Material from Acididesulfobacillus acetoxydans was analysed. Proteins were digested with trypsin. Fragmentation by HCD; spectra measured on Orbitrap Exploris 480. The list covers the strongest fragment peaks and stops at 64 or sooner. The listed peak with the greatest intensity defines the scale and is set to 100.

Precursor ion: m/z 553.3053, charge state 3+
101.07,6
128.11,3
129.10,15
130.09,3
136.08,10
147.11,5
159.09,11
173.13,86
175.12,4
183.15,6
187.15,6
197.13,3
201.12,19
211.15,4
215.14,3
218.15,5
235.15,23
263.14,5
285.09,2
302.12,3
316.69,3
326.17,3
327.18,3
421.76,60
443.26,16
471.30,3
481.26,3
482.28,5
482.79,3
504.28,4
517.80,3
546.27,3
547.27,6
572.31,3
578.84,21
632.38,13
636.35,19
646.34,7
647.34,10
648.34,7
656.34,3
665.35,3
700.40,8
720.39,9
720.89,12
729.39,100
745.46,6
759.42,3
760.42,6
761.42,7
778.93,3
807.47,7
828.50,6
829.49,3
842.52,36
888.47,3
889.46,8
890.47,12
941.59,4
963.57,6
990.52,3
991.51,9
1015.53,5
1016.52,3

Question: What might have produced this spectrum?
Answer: TVWDSQLKKEPGAAK
Confidence: 0.99

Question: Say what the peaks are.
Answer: 729.39 = y13++, 173.13 = a2, 578.84 = y11++, 636.35 = y12++, 201.12 = b2, 443.26 = y5, 129.10 = y1-H2O, 720.89 = b13++, 159.09 = Imm-W, 720.39 = y13-H2O++, 700.40 = y7, 648.34 = b11-NH3++, 101.07 = Imm-Q, 828.50 = y8, 147.11 = y1, 218.15 = y2, 941.59 = y9, 572.31 = y6, 778.93 = y14++, 302.12 = int(WD), 471.30 = y9++, 130.09 = y1-NH3
Likely interfering peptide: YVPLKESIR (2+, m/z 552.83): 175.12 = y1, 263.14 = b2, 504.28 = y4, 632.38 = y5, 745.46 = y6, 842.52 = y7